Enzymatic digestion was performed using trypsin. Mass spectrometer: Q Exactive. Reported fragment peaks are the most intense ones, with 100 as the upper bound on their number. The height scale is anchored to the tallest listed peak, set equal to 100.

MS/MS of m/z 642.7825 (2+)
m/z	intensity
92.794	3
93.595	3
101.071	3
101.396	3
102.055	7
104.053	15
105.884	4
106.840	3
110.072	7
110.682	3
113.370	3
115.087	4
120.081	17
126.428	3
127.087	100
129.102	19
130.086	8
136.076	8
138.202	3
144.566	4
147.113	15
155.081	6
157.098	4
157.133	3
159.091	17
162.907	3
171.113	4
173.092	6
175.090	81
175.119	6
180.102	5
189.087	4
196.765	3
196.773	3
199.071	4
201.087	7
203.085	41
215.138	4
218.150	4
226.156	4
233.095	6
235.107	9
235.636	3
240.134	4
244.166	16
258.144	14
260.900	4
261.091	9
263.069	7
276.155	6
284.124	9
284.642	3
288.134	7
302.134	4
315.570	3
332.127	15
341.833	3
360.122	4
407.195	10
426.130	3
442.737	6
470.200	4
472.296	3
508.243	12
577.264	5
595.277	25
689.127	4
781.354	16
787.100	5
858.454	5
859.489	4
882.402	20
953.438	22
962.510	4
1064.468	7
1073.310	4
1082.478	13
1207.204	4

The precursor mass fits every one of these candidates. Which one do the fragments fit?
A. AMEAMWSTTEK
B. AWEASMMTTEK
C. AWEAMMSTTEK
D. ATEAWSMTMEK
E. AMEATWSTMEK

E, AMEATWSTMEK. For the b and y ions, the match counts are 7 for A, 2 for B, 2 for C, 6 for D and 11 for E.

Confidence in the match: 99%
Peak labels: 102.055 [Imm-E], 104.053 [Imm-M], 129.102 [y1-H2O], 130.086 [y1-NH3], 147.113 [y1], 155.081 [internal AT-H2O], 159.091 [Imm-W], 173.092 [internal AT], 175.090 [a2], 189.087 [internal ST], 201.087 [internal EA], 203.085 [b2], 233.095 [internal TM], 258.144 [y2-H2O], 261.091 [internal ME], 276.155 [y2], 284.124 [internal EAT-H2O], 288.134 [internal TW], 302.134 [internal EAT], 332.127 [b3], 407.195 [y3], 508.243 [y4], 577.264 [y5-H2O], 595.277 [y5], 781.354 [y6], 882.402 [y7], 953.438 [y8], 1064.468 [y9-H2O], 1082.478 [y9]